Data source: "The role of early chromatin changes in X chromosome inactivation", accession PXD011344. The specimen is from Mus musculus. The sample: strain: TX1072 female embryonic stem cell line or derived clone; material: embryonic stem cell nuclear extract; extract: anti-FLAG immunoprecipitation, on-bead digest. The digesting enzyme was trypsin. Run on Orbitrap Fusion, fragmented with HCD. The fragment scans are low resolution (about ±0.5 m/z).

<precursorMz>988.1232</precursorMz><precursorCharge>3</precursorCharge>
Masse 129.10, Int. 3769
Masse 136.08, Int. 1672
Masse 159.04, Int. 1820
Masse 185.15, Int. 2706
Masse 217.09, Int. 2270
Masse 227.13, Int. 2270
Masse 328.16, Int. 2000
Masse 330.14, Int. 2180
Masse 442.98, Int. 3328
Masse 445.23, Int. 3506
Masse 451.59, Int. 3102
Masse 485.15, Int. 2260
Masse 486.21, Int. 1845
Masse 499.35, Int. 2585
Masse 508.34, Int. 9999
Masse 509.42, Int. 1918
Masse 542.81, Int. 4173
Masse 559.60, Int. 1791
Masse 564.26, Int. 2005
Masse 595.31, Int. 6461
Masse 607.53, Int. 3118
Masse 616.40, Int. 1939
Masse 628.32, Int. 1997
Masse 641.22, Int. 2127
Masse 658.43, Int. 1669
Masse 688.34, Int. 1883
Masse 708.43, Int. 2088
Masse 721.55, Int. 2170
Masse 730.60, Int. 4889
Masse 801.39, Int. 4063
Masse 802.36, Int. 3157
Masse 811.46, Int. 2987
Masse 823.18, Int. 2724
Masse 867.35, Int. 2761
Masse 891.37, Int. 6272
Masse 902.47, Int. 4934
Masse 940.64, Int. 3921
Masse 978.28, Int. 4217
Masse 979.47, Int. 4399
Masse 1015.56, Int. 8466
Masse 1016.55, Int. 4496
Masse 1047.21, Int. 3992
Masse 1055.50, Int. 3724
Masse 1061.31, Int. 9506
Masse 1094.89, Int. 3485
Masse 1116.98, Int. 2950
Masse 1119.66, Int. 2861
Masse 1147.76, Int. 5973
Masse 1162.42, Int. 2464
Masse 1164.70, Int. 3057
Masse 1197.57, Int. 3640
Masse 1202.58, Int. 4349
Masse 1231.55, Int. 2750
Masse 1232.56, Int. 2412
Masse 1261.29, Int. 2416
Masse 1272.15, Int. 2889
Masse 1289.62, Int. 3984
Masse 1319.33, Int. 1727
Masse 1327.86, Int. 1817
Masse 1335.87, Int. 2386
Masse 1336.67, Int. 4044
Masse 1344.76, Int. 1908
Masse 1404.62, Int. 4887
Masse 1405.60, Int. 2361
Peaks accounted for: 508.34 -> y4, 595.31 -> y5, 708.43 -> y6, 811.46 -> y7, 940.64 -> y8, 1055.50 -> y9, 1202.58 -> y10, 1289.62 -> y11, 1404.62 -> y12, 688.34 -> b6, 801.39 -> b7, 902.47 -> b8, 1015.56 -> b9, 1231.55 -> b11, 616.40 -> b11 2+, 1344.76 -> b12, 730.60 -> b13 2+, 129.10 -> y1-H2O, 721.55 -> b13-H2O 2+, 136.08 -> immonium Y, 509.42 -> y4 isotope, 1016.55 -> b9 isotope, 1232.56 -> b11 isotope, 1405.60 -> y12 isotope
Possible peptides:
* QRSNSDITISELDVDSFDECISPTYK: 0.98
Molecular formula: C125H196N32O49S | Calculated mass: 2961.3550 Da | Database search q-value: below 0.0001 | Source protein: Signal-induced proliferation-associated 1-like protein 1 (Sipa1l1, Q8C0T5) | Location: 172-197 | Neutral mass: 2961.348 Da